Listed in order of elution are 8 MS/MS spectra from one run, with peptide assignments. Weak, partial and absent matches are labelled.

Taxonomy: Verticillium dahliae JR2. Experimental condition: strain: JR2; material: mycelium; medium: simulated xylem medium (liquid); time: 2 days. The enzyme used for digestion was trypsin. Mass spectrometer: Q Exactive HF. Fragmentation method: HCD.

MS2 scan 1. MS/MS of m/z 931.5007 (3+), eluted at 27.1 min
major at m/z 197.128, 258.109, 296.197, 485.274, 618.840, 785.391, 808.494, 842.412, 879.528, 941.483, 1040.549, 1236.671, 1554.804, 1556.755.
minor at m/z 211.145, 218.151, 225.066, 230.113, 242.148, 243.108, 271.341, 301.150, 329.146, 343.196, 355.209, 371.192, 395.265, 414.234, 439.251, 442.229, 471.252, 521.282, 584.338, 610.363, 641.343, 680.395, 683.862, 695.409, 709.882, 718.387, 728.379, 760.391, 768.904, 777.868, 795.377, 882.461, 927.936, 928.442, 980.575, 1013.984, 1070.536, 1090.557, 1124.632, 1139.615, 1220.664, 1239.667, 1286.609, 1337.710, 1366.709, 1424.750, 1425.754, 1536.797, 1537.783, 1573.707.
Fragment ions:
218.151 → y2 +AK
355.209 → y3 +H
641.343 → y6 +SAQ
728.379 → y7 +S
785.391 → y8 +G
842.412 → y9 +G
941.483 → y10 +V
471.252 → y10^2
1040.549 → y11 +V
1139.615 → y12 +V
1236.671 → y13 +P
618.840 → y13^2
1337.710 → y14 +T
1424.750 → y15 +S
485.274 → b5
695.409 → b7 +PL
808.494 → b8 +I
879.528 → b9 +A
980.575 → b10 +T
1124.632 → b12 +GS
683.862 → b14^2 +NQ
1554.804 → b16 +ST
1220.664 → b13-H2O
718.387 → b15-H2O^2
1536.797 → b16-H2O
1537.783 → b16-NH3
768.904 → b16-H2O^2
197.128 → int(PV)
211.145 → int(PL)
230.113 → int(ATG)
243.108 → int(NQ)
296.197 → int(PVV)
301.150 → int(VGGS)
343.196 → int(IATG)
395.265 → int(PLIA)
1425.754 → y15 isotope
Proposed sequence: KPASTPLIATGSNQSTPVVVGGSSAQHAK picked at isotope +2
How sure: 0.99
Monoisotopic mass: 2789.4672 Da; Share of listed intensity explained: 76%; Precursor neutral mass: 2791.480 Da (M+2 peak); Residues whose order the peaks leave open: K1-T5, P6-L7, G11-S12, N13-Q14, S24-Q26, A28-K29

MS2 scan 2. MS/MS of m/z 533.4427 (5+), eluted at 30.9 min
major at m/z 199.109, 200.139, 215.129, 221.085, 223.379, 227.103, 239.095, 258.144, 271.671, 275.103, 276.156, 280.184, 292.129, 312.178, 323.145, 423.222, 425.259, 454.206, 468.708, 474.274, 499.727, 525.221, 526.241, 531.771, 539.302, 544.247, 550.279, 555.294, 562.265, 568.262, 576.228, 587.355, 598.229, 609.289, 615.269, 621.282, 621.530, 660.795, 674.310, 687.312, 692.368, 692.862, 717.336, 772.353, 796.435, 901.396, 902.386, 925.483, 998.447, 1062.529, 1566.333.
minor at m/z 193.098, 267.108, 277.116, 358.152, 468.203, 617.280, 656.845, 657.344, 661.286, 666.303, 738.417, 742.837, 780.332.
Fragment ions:
276.156 → y2 +EK
423.222 → y3 +F
609.289 → y5 +AD
772.353 → y6 +Y
901.396 → y7 +E
998.447 → y8 +P
499.727 → y8^2
568.262 → y9^2 +H
660.795 → y11^2 +AN
717.336 → y12^2 +I
562.265 → y14^3 +HN
292.129 → b2 +YQ
615.269 → b10^2
258.144 → y2-H2O
275.103 → b2-NH3
666.303 → parent^4
323.145 → int(ANH)
358.152 → int(GYH)
576.228 → int(PEYAD)
Proposed sequence: YQGYHESIHNIANHPEYADFEK picked at isotope +1
How sure: 0.50
Other candidates: YQGYHESIHNIAN[Deamidated]HPEYADFEK, 0.25; YQGYHESIHN[Deamidated]IANHPEYADFEK, 0.25
Deamidation and a 13C precursor both add about 1 Da.
Precursor neutral mass: 2662.177 Da (M+1 peak)

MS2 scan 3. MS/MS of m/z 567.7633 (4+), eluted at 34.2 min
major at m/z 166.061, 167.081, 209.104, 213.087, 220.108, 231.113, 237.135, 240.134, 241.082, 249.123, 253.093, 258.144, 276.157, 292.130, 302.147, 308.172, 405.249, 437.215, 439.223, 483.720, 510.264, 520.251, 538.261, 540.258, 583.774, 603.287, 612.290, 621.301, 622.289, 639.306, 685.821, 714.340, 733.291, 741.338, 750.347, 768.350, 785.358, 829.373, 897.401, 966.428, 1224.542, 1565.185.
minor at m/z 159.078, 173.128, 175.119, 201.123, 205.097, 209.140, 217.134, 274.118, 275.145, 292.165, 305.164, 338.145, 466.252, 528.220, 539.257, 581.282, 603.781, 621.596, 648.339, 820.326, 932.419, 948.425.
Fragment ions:
276.157 → y2 +EK
439.223 → y3 +Y
510.264 → y4 +A
714.340 → y6 +GF
829.373 → y7 +D
966.428 → y8 +H
483.720 → y8^2
540.258 → y9^2 +I
583.774 → y10^2 +S
612.290 → y11^2 +G
685.821 → y12^2 +F
750.347 → y13^2 +E
237.135 → b2 +VH
308.172 → b3 +A
437.215 → b4 +E
538.261 → b5 +T
639.306 → b6 +T
768.350 → b7 +E
897.401 → b8 +E
258.144 → y2-H2O
948.425 → y8-H2O
603.287 → y11-H2O^2
603.781 → y11-NH3^2
741.338 → y13-H2O^2
520.251 → b5-H2O
621.301 → b6-H2O
209.140 → a2
173.128 → int(SI-CO)
201.123 → int(SI)
205.097 → int(FG)
209.104 → int(HA)
253.093 → int(HD)
274.118 → int(FGS-H2O)
292.130 → int(FGS)
338.145 → int(HAE)
Proposed sequence: VHAETTEEFGSIHDGFAYEK picked at isotope +1
How sure: 0.99
Monoisotopic mass: 2266.0178 Da; Share of listed intensity explained: 74%; Precursor neutral mass: 2267.024 Da (M+1 peak); Residues whose order the peaks leave open: V1-H2, G15-F16, E19-K20

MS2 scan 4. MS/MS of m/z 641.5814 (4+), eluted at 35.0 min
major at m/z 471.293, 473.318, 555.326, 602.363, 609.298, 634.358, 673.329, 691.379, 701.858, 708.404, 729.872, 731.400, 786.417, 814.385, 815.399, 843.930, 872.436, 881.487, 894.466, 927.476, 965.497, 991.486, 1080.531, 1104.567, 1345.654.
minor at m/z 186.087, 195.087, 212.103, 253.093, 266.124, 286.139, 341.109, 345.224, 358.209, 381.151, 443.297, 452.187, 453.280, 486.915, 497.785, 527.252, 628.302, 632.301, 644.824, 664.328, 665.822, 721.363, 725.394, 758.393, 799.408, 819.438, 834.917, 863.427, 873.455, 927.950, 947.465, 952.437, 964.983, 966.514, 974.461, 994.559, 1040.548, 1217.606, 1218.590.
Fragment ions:
473.318 → y4
602.363 → y5 +E
731.400 → y6 +E
894.466 → y7 +Y
965.497 → y8 +A
1080.531 → y9 +D
1217.606 → y10 +H
609.298 → y10^2
644.824 → y11^2 +A
1345.654 → y12 +G
673.329 → y12^2
729.872 → y13^2 +L
486.915 → y13^3
786.417 → y14^2 +L
843.930 → y15^2 +D
872.436 → y16^2 +G
964.983 → y18^2 +GQ
358.209 → b4
471.293 → b5 +L
634.358 → b6 +Y
691.379 → b7 +G
819.438 → b8 +Q
991.486 → b10 +GD
1104.567 → b11 +L
799.408 → b16^2
834.917 → b17^2 +A
664.328 → y12-H2O^2
721.363 → y13-NH3^2
863.427 → y16-H2O^2
927.476 → y17-H2O^2
927.950 → y17-NH3^2
453.280 → b5-H2O
974.461 → b10-NH3
443.297 → a5
186.087 → int(GQ)
253.093 → int(HD)
266.124 → int(GAH)
286.139 → int(GDL)
381.151 → int(GAHD)
Proposed sequence: KGTALYGQGDLLGAHDAYEEGLRK picked at isotope +1
How sure: 0.99
Monoisotopic mass: 2561.2874 Da; Share of listed intensity explained: 76%; Precursor neutral mass: 2562.296 Da (M+1 peak); Residues whose order the peaks leave open: K1-A4, G21-K24

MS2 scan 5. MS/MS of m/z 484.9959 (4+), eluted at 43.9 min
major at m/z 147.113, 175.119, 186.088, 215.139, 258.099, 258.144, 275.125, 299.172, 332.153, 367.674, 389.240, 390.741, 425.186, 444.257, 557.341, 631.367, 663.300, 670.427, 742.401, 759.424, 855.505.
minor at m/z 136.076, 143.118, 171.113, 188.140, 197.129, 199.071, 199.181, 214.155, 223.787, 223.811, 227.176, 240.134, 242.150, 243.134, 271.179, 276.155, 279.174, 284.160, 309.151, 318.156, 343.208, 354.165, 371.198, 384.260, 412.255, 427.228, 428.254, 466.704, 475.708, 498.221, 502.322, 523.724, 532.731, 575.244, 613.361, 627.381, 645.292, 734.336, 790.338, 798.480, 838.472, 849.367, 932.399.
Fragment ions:
147.113 → y1 +K
276.155 → y2 +E
389.240 → y3 +L
502.322 → y4 +I
631.367 → y5 +E
759.424 → y6 +Q
275.125 → b2 +HH
663.300 → b6
332.153 → b6^2
734.336 → b7 +A
367.674 → b7^2
849.367 → b8 +D
425.186 → b8^2
475.708 → b9^2 +T
532.731 → b10^2 +N
258.144 → y2-H2O
613.361 → y5-H2O
742.401 → y6-NH3
354.165 → b3-H2O
498.221 → b5-H2O
645.292 → b6-H2O
932.399 → b9-H2O
466.704 → b9-H2O^2
523.724 → b10-H2O^2
575.244 → int(PGSFAD)
Proposed sequence: HHPGSFADTNLQEILEK picked at isotope +1
How sure: 0.99
Monoisotopic mass: 1934.9486 Da; Share of listed intensity explained: 40%; Precursor neutral mass: 1935.954 Da (M+1 peak); Residues whose order the peaks leave open: P3-F6

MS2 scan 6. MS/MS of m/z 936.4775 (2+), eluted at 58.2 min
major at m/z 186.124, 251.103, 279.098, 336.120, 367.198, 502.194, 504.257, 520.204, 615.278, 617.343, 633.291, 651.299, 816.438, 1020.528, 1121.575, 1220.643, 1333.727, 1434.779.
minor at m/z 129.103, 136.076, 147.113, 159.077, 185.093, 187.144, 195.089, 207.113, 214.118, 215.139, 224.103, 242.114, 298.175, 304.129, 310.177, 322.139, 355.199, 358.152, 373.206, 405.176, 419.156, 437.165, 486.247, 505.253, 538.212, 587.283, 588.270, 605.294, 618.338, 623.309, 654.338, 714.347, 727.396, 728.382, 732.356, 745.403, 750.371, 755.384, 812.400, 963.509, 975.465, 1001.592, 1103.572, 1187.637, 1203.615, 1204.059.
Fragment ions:
147.113 → y1 +K
310.177 → y2 +Y
367.198 → y3 +G
504.257 → y4 +H
617.343 → y5 +I
745.403 → y6 +Q
816.438 → y7 +A
963.509 → y8 +F
1020.528 → y9 +G
1121.575 → y10 +T
1220.643 → y11 +V
1333.727 → y12 +L
1434.779 → y13 +T
279.098 → b2 +DY
336.120 → b3 +G
437.165 → b4 +T
538.212 → b5 +T
651.299 → b6 +L
750.371 → b7 +V
129.103 → y1-H2O
486.247 → y4-H2O
1103.572 → y10-H2O
1203.615 → y11-NH3
419.156 → b4-H2O
520.204 → b5-H2O
633.291 → b6-H2O
732.356 → b7-H2O
251.103 → a2
623.309 → a6
159.077 → int(GT)
187.144 → int(TL-CO)
195.089 → int(HG)
215.139 → int(TL)
304.129 → int(YGT-H2O)
322.139 → int(YGT)
358.152 → int(HGY)
373.206 → int(GTTL)
136.076 → imm(Y)
Proposed sequence: DYGTTLVTGFAQIHGYK picked at isotope +1
How sure: 0.99
Monoisotopic mass: 1869.9261 Da; Share of listed intensity explained: 75%; Precursor neutral mass: 1870.940 Da (M+1 peak); Residues whose order the peaks leave open: D1-Y2

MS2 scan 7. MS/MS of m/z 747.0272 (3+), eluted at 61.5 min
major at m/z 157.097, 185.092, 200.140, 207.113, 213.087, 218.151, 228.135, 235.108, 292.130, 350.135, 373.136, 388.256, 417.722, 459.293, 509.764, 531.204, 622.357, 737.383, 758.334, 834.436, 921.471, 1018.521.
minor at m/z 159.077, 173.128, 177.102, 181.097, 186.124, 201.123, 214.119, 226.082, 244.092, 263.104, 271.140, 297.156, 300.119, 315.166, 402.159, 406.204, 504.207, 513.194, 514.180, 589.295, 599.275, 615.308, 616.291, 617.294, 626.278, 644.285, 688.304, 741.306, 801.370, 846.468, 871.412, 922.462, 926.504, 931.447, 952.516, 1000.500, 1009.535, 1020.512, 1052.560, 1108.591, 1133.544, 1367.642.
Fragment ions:
218.151 → y2 +AK
388.256 → y4 +GI
459.293 → y5 +A
622.357 → y6 +Y
737.383 → y7 +D
834.436 → y8 +P
417.722 → y8^2
921.471 → y9 +S
1018.521 → y10 +P
509.764 → y10^2
1133.544 → y11 +D
1367.642 → y13 +SF
159.077 → b2 +AS
402.159 → b4 +NE
531.204 → b5 +E
644.285 → b6 +I
758.334 → b7 +N
871.412 → b8 +I
200.140 → y2-H2O
201.123 → y2-NH3
1000.500 → y10-H2O
513.194 → b5-H2O
514.180 → b5-NH3
626.278 → b6-H2O
741.306 → b7-NH3
616.291 → a6
157.097 → int(PS-CO)
185.092 → int(PS)
207.113 → int(SF-CO)
213.087 → int(DP)
226.082 → int(NE-H2O)
228.135 → int(IN)
235.108 → int(SF)
244.092 → int(NE)
263.104 → int(FD)
292.130 → int(YAG)
297.156 → int(NIS-H2O)
300.119 → int(DPS)
315.166 → int(NIS)
350.135 → int(SFD)
373.136 → int(NEE)
504.207 → int(PDYAG)
617.294 → int(PDYAGI)
Proposed sequence: ASNEEINISFDPSPDYAGIAK picked at isotope +1
How sure: 0.99
Monoisotopic mass: 2237.0488 Da; Share of listed intensity explained: 82%; Precursor neutral mass: 2238.060 Da (M+1 peak); Residues whose order the peaks leave open: A1-S2, N3-E4, S9-F10, G18-I19, A20-K21

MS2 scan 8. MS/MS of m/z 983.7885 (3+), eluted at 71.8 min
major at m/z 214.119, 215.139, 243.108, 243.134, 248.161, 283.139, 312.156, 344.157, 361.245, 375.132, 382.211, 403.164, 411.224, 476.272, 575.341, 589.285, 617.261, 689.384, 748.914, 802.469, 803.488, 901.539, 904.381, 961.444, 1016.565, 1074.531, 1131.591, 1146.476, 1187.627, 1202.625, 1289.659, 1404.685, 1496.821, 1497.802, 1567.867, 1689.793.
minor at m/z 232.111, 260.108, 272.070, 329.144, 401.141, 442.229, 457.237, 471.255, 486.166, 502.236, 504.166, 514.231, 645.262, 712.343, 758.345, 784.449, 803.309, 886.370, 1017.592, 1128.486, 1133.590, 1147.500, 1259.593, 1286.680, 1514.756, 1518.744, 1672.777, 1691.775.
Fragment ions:
248.161 → y2 +TK
361.245 → y3 +L
476.272 → y4 +D
575.341 → y5 +V
689.384 → y6 +N
802.469 → y7 +L
901.539 → y8 +V
1016.565 → y9 +D
1131.591 → y10 +D
1202.625 → y11 +A
1289.659 → y12 +S
1404.685 → y13 +D
1518.744 → y14 +N
1689.793 → y16 +GN
243.134 → b2 +IE
403.164 → b3 +C[Carbamidomethyl]
502.236 → b4 +V
617.261 → b5 +D
904.381 → b7 +WT
1672.777 → y16-NH3
886.370 → b7-H2O
1128.486 → b10-H2O
215.139 → a2
214.119 → int(NV)
232.111 → int(C[Carbamidomethyl]V-CO)
243.108 → int(GGQ)
260.108 → int(C[Carbamidomethyl]V)
329.144 → int(NVD)
344.157 → int(TGGQ)
375.132 → int(C[Carbamidomethyl]VD)
401.141 → int(GNND)
442.229 → int(DVLN)
Proposed sequence: IEC[Carbamidomethyl]VDWTGGQIGNNDSADDVLNVDLTK picked at isotope +1
How sure: 0.95
Monoisotopic mass: 2947.3505 Da; Share of listed intensity explained: 63%; Precursor neutral mass: 2948.344 Da (M+1 peak); Residues whose order the peaks leave open: I1-E2, W6-T7, G8-I11, G12-N13, T26-K27